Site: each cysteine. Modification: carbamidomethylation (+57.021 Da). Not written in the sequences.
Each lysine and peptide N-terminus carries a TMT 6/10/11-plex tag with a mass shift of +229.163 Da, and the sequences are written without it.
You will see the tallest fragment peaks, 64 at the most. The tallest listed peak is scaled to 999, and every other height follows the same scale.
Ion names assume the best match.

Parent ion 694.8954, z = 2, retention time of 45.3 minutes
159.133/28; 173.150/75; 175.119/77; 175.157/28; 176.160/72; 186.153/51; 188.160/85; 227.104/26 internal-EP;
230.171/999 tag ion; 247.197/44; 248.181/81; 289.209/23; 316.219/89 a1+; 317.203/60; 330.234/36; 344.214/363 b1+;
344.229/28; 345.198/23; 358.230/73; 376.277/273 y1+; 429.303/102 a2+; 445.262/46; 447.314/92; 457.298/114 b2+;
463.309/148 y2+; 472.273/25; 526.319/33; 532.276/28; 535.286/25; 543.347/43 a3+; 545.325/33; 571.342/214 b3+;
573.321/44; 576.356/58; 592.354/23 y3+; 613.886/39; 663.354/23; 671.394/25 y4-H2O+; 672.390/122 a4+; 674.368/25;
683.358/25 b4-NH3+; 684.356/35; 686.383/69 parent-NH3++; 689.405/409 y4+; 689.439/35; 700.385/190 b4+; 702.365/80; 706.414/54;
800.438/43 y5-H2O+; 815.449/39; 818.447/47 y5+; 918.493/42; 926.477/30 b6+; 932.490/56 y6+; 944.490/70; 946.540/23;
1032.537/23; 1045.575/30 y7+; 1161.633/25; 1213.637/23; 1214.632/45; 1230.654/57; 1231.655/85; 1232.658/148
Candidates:
1. NLNEPESK (prob. 0.99)
Calculated monoisotopic mass: 1387.7713 Da | Backbone bonds with an ion: 7 of 7 | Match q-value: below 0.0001 | Precursor neutral mass: 1387.776 Da
Probable second peptide in the scan: QNPDGCLK/2 at m/z 695.38, with b2+ 472.27, b4+ 684.36, y4+ 706.41, y6+ 918.49, y7+ 1032.54

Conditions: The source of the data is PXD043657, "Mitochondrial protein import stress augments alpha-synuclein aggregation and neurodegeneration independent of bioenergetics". The biological source of the sample is Mus musculus. Experimental condition: material: spinal cord, Triton X-100 insoluble fraction; extract: 0.5% Triton X-100 insoluble fraction. The sample was digested using trypsin. What were the spectra measured on? Orbitrap Fusion Lumos.